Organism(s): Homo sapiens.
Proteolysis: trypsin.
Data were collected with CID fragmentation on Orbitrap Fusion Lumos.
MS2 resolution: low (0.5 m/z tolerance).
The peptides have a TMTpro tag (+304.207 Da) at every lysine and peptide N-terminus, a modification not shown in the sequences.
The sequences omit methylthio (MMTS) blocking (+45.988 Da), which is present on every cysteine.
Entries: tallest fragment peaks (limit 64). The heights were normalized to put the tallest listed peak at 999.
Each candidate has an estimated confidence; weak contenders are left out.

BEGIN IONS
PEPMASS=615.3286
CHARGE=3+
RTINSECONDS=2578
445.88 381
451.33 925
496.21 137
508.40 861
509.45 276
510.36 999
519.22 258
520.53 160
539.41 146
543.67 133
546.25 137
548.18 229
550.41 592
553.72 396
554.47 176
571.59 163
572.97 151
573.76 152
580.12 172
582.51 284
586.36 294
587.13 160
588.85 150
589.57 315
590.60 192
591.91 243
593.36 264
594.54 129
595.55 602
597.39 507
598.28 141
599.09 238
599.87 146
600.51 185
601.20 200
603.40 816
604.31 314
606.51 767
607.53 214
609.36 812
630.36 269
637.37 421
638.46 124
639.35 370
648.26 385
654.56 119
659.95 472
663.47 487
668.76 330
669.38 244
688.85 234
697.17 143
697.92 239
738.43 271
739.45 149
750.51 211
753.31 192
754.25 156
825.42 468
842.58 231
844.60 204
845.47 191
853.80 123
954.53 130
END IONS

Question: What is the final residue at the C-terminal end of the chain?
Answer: Lysine (K)

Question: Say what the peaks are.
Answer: 451.33: y1+, 508.40: y2+, 637.37: y3+, 738.43: y4+, 825.42: y5+, 954.53: y6+, 546.25: y7++, 663.47: y9++, 519.22: b2+, 445.88: b5++, 510.36: b6++, 553.72: b7++, 668.76: b9++, 609.36: p-H2O+++, 509.45: y2+ 13C, 638.46: y3+ 13C, 739.45: y4+ 13C

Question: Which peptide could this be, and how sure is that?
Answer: VDSFHESTEGK (prob. 99%)